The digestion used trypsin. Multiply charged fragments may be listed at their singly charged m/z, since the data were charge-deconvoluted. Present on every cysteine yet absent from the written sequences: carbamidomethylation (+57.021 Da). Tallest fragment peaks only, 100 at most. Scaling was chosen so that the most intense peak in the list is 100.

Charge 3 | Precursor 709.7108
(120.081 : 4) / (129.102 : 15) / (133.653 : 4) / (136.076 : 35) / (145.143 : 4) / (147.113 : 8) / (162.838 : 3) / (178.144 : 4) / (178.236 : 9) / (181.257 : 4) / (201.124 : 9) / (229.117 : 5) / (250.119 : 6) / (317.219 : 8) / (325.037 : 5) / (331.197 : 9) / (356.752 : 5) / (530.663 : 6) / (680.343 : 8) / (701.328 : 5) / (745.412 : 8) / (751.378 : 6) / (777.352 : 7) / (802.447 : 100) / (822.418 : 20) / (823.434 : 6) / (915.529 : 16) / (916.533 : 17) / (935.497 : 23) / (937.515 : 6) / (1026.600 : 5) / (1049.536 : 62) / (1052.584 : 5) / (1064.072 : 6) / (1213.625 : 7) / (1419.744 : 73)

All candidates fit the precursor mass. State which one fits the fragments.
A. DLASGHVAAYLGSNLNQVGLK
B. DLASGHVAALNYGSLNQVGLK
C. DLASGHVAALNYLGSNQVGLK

Answer: C
Matched b and y ions per candidate: 6 for A, 9 for B and 11 for C.

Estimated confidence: very strong
Fragment ions: 129.102 y1-H2O, 136.076 Imm-Y, 147.113 y1, 201.124 a2, 229.117 b2, 317.219 y3, 680.343 b7, 745.412 y7, 751.378 b8, 802.447 y8, 822.418 b9, 915.529 y9, 916.533 y9 iso1, 935.497 b10, 1049.536 b11, 1064.072 precursor++